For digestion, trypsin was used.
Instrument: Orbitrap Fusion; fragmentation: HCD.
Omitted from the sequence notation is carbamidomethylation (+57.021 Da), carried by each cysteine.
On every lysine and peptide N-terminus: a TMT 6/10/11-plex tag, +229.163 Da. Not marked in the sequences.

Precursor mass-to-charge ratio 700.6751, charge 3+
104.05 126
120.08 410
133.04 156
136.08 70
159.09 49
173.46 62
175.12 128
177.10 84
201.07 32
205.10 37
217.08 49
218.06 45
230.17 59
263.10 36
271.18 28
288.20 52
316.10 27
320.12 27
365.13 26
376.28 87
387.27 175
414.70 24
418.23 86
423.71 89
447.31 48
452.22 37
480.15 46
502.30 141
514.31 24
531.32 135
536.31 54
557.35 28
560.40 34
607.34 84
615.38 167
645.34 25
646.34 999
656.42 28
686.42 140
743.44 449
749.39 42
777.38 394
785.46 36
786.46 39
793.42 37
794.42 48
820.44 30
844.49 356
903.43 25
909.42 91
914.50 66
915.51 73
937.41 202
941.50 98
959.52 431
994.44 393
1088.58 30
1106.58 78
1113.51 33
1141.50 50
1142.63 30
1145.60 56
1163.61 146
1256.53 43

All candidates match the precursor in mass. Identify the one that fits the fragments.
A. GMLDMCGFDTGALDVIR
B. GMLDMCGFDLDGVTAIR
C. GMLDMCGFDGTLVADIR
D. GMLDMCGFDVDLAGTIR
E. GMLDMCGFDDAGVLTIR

It is A, GMLDMCGFDTGALDVIR. Matched b and y ions: 19 for A, 14 for B, 15 for C, 14 for D and 14 for E.

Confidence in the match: 99%
Annotated peaks: Imm-M at 104.05, Imm-F at 120.08, Imm-C(cam) at 133.04, y1 at 175.12, int GF-CO at 177.10, int GF at 205.10, int DT at 217.08, int CG at 218.06, tag ion at 230.17, int FD at 263.10, y2-NH3 at 271.18, y2 at 288.20, int GFD at 320.12, int CGF at 365.13, y3 at 387.27, b2 at 418.23, int CGFD at 480.15, y4 at 502.30, b3 at 531.32, y5 at 615.38, b4 at 646.34, y6 at 686.42, y7 at 743.44, a5 at 749.39, b5 at 777.38, y8 at 844.49, a6 at 909.42, b6 at 937.41, y9-H2O at 941.50, y9 at 959.52, b7 at 994.44, y10-H2O at 1088.58, y10 at 1106.58, a8 at 1113.51, b8 at 1141.50, y11-H2O at 1145.60, y11 at 1163.61, b9 at 1256.53
Another precursor seems to contribute: LVDVEELNYWACK (3+, m/z 699.71): y1 at 376.28, y2 at 536.31, b3 at 557.35, y3 at 607.34, b4 at 656.42, b5 at 785.46, y4 at 793.42, b6 at 914.50